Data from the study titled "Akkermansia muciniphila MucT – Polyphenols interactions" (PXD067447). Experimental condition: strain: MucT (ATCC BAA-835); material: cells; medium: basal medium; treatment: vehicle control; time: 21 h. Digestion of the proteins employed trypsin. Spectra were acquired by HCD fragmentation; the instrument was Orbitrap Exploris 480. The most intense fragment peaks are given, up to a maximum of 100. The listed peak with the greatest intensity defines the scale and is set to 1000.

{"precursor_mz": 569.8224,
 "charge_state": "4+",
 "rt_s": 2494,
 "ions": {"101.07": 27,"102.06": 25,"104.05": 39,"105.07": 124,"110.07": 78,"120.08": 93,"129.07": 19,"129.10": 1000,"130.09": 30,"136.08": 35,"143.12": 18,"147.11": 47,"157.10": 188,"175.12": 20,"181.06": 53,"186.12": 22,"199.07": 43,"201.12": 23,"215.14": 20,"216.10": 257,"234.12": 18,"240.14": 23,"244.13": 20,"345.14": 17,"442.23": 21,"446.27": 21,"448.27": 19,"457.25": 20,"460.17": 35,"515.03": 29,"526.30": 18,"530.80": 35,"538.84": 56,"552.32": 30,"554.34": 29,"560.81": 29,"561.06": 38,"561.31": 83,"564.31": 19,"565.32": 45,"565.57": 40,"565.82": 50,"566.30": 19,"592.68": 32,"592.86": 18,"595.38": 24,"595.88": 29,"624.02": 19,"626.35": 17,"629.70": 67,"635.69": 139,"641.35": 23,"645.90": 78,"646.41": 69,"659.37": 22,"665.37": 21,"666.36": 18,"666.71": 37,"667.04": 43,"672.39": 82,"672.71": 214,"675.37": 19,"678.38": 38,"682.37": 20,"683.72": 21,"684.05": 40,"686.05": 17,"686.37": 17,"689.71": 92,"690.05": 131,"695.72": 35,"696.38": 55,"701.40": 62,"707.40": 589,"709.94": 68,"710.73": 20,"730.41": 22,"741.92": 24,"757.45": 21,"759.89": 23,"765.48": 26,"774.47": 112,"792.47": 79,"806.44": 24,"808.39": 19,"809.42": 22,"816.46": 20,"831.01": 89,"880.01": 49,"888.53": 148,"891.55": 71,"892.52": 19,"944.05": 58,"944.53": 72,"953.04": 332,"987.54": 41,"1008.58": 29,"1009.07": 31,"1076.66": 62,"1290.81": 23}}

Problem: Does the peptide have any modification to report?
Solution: No modifications to list.

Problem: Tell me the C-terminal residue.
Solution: Residue: lysine (K).

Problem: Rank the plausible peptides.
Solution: GVSQEDIEKTLGKVFRTLQK, high, 99%

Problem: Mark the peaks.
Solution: [(101.07, "immonium Q"), (102.06, "immonium E"), (120.08, "immonium F"), (129.10, "a2"), (130.09, "y1-NH3"), (147.11, "y1"), (157.10, "b2"), (186.12, "int(GK)"), (215.14, "int(TL)"), (216.10, "int(SQ)"), (244.13, "b3"), (345.14, "int(SQE)"), (446.27, "y7++"), (460.17, "int(SQED)"), (538.84, "y9++"), (554.34, "y14+++"), (565.32, "prec-H2O++++"), (565.57, "prec-NH3++++"), (565.82, "prec-NH3++++ 13C"), (592.68, "y15+++"), (595.38, "y10++"), (595.88, "y10++ 13C"), (635.69, "y16+++"), (645.90, "y11++"), (678.38, "y17+++"), (707.40, "y18+++"), (709.94, "y12++"), (710.73, "b19+++"), (765.48, "y13-H2O++"), (774.47, "y13++"), (792.47, "y6"), (831.01, "y14++"), (880.01, "y15-NH3++"), (888.53, "y15++"), (891.55, "y7"), (944.05, "y16-H2O++"), (944.53, "y16-NH3++"), (953.04, "y16++"), (1076.66, "y9"), (1290.81, "y11")]

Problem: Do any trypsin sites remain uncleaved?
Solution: The peptide has 3, after K9, K13 and R16.

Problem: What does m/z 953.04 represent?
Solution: The signal at m/z 953.04 is annotated y16++: the last 16 residues (EDIEKTLGKVFRTLQK), charge 2+.

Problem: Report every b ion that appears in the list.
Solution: b2, b3 and b19.

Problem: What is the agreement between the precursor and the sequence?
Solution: We calculate m/z 569.8207, so the error is +3.0 ppm.